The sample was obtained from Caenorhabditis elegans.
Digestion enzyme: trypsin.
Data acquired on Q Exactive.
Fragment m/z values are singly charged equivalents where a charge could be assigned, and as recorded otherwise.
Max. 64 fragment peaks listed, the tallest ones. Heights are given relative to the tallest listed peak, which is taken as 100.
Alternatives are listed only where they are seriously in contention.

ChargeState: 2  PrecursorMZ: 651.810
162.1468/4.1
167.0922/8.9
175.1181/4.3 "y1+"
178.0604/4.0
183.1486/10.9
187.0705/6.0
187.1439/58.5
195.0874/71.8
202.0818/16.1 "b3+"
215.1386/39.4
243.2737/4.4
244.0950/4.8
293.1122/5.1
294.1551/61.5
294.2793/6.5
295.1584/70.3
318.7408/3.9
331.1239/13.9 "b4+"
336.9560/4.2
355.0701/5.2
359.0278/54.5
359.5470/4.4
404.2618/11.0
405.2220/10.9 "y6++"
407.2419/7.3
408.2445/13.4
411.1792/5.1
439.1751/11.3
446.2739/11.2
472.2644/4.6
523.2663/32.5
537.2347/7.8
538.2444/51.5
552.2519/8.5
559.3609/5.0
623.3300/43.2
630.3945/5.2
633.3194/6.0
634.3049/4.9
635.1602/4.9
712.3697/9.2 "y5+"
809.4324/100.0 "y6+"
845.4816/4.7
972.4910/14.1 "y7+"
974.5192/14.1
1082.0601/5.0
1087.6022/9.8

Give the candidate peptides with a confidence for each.
SGGEYPFNLYR - 99%

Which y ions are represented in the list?
y1, y5, y6 and y7.

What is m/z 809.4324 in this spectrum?
m/z 809.4324, ion y6+, the last 6 residues (PFNLYR), charge 1+.